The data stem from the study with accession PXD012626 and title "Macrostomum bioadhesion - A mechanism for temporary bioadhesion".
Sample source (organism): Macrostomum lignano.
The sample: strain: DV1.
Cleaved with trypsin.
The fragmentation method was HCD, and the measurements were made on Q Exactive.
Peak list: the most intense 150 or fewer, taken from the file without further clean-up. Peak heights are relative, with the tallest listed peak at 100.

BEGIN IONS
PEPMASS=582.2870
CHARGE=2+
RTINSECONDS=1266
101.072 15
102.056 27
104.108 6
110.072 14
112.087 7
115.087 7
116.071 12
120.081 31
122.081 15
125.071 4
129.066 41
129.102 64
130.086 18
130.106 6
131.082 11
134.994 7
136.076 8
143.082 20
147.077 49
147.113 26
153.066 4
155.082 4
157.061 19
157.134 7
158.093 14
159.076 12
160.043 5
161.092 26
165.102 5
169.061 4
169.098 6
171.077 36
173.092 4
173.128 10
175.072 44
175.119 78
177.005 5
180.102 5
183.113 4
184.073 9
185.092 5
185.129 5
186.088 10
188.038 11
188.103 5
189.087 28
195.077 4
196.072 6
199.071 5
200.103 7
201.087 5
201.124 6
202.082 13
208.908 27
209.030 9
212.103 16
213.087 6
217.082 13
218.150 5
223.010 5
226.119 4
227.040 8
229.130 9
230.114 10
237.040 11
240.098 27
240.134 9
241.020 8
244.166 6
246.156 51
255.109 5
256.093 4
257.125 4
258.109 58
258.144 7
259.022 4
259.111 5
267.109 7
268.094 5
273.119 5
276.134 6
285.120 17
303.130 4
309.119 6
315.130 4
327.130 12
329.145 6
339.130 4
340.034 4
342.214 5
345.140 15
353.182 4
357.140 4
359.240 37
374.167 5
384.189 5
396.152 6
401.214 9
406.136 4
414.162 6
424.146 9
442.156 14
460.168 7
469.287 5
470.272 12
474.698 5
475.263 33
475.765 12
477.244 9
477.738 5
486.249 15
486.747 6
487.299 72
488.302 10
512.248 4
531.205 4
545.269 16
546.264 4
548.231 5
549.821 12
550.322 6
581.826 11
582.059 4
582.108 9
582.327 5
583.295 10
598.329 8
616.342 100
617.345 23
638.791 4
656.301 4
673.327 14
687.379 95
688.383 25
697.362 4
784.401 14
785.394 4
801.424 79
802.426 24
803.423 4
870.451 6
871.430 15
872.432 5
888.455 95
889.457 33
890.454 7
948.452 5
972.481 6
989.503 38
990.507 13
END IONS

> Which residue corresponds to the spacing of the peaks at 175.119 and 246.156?
The gap equals 71.037 and corresponds to alanine (A), which has a residue mass of 71.037.

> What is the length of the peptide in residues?
Number of residues: 11.

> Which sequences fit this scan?
SSTSNAEQLAR
Confidence in the match: 99%
Competing matches: none

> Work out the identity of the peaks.
175.119 (y1), 246.156 (y2), 359.240 (y3), 487.299 (y4), 616.342 (y5), 687.379 (y6), 801.424 (y7), 401.214 (y7++), 888.455 (y8), 989.503 (y9), 175.072 (b2), 548.231 (b6), 158.093 (y1-NH3), 229.130 (y2-NH3), 342.214 (y3-NH3), 469.287 (y4-H2O), 470.272 (y4-NH3), 598.329 (y5-H2O), 784.401 (y7-NH3), 870.451 (y8-H2O), 871.430 (y8-NH3), 972.481 (y9-NH3), 486.249 (y9-H2O++), 157.061 (b2-H2O), 258.109 (b3-H2O), 345.140 (b4-H2O), 460.168 (b5-NH3), 531.205 (b6-NH3), 147.077 (a2), 157.134 (int LA-CO), 161.092 (int ST-CO), 171.077 (int ST-H2O), 173.092 (int AE-CO), 184.073 (int SN-H2O), 185.129 (int LA), 186.088 (int NA), 189.087 (int ST), 201.087 (int AE), 202.082 (int SN), 255.109 (int SNA-H2O), 273.119 (int SNA), 285.120 (int TSN-H2O), 303.130 (int TSN), 315.130 (int NAE), 329.145 (int AEQ), 374.167 (int TSNA), 101.072 (Imm-Q), 102.056 (Imm-E), 112.087 (Imm-R-NH3), 259.111 (b3-H2O 13C), 486.747 (y9-H2O++ 13C), 488.302 (y4 13C), 617.345 (y5 13C), 688.383 (y6 13C), 802.426 (y7 13C), 803.423 (y7 13C2), 872.432 (y8-NH3 13C), 889.457 (y8 13C), 890.454 (y8 13C2), 990.507 (y9 13C)

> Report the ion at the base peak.
m/z 616.342 is identified as y5, representing the last 5 residues (EQLAR), charge 1+.

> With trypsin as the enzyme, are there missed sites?
No, none.

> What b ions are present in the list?
b2 and b6.